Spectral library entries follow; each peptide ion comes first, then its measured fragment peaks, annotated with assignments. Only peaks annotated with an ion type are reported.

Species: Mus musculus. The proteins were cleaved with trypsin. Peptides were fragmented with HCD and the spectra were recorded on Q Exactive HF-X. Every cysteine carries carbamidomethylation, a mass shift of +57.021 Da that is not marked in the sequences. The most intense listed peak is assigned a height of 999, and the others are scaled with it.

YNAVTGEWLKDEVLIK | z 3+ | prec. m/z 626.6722
102.056   104 [Imm-E]
129.102   324 [y1-H2O]
130.087   91 [y1-NH3]
136.076   999 [Imm-Y]
147.113   219 [y1]
159.092   155 [Imm-W]
250.120   70 [a2]
260.197   135 [y2]
261.088   107 [b2-NH3]
278.114   357 [b2]
288.120   49 [TGE internal]
349.151   157 [b3]
373.153   46 [GEW internal]
373.283   46 [y3]
665.372   92 [y11²⁺]
715.899   466 [y12²⁺]
765.436   151 [y13²⁺]
800.950   291 [y14²⁺]
844.512   92 [y7]
857.972   122 [y15²⁺]
957.590   48 [y8]
Assignment confidence: 0.99

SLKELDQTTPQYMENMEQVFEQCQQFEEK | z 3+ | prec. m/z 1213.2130
101.071   67 [Imm-Q]
120.081   77 [Imm-F]
129.102   338 [y1-H2O]
130.087   154 [y1-NH3]
136.076   87 [Imm-Y]
147.113   225 [y1]
173.129   59 [a2]
226.119   228 [PQ internal]
244.092   69 [DQ internal]
246.091   58 [NM internal]
258.109   75 [EQ internal]
258.145   208 [y2-H2O]
261.091   58 [ME internal]
276.156   330 [y2]
277.119   77 [FE internal]
289.098   60 [QC internal]
329.220   50 [b3]
357.179   74 [LDQ internal]
375.134   133 [MEN internal]
387.188   303 [y3-H2O]
405.199   394 [y3]
458.259   106 [b4]
503.193   51 [NMEQ internal]
520.224   106 [PQYM internal]
552.268   651 [y4]
571.346   170 [b5]
649.264   146 [PQYME internal]
662.311   67 [y5-H2O]
663.302   105 [y5-NH3]
680.327   295 [y5]
686.374   222 [b6]
686.792   79 [y10²⁺]
791.357   175 [y6-NH3]
808.385   211 [y6]
814.432   109 [b7]
897.467   99 [b8-H2O]
915.478   190 [b8]
951.385   73 [y7-NH3]
955.432   114 [b16²⁺]
968.415   616 [y7]
998.517   330 [b9-H2O]
1011.445   70 [b17-NH3²⁺]
1016.526   822 [b9]
1019.962   53 [b17²⁺]
1075.484   115 [b18-NH3²⁺]
1079.441   217 [y8-NH3]
1083.985   55 [b18²⁺]
1096.472   489 [y8]
1124.502   49 [b19-H2O²⁺]
1125.015   92 [b19-NH3²⁺]
1133.508   79 [b19²⁺]
1190.497   56 [y18-NH3²⁺]
1207.520   170 [precursor-NH3³⁺]
1208.503   129 [y9-NH3]
1225.516   677 [y9]
1241.642   144 [b11]
1303.035   96 [y20-NH3²⁺]
1311.552   207 [y20²⁺]
1354.558   55 [y10-H2O]
1355.556   100 [y10-NH3]
1372.583   999 [y10]
1404.695   107 [b12]
1454.636   68 [y11-NH3]
1471.661   268 [y11]
1535.751   53 [b13]
1582.676   76 [y12-NH3]
1599.692   131 [y12]
1728.749   62 [y13]
Assignment confidence: 0.99

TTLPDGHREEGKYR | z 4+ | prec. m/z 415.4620
102.056   83 [Imm-E]
110.071   128 [Imm-H]
136.075   46 [Imm-Y]
175.105   57 [y4³⁺]
175.122   137 [y1]
185.092   73 [b2-H2O]
203.102   52 [b2]
338.178   999 [y2]
377.859   67 [y9³⁺]
441.221   372 [b12³⁺]
448.553   474 [y11³⁺]
486.248   92 [y12³⁺]
566.287   139 [y9²⁺]
623.798   222 [y10²⁺]
672.326   340 [y11²⁺]
Assignment confidence: 0.98